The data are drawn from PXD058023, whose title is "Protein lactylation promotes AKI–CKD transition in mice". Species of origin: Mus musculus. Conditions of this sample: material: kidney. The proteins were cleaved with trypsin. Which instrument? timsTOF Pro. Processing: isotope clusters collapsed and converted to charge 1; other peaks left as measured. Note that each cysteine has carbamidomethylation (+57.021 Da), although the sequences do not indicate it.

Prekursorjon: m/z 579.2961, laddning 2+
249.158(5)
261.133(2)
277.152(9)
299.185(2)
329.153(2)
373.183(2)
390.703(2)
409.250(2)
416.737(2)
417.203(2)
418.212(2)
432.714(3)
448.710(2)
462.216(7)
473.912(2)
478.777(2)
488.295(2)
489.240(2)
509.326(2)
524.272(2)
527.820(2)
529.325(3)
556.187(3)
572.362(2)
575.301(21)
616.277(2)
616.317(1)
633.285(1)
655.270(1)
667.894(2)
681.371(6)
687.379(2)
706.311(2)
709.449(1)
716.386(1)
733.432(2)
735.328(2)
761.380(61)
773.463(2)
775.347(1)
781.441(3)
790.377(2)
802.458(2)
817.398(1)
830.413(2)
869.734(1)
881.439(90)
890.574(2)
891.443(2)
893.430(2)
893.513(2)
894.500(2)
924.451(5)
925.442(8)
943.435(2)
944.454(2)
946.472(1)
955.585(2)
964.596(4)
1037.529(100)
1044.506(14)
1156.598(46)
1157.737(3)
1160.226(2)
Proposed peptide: unidentified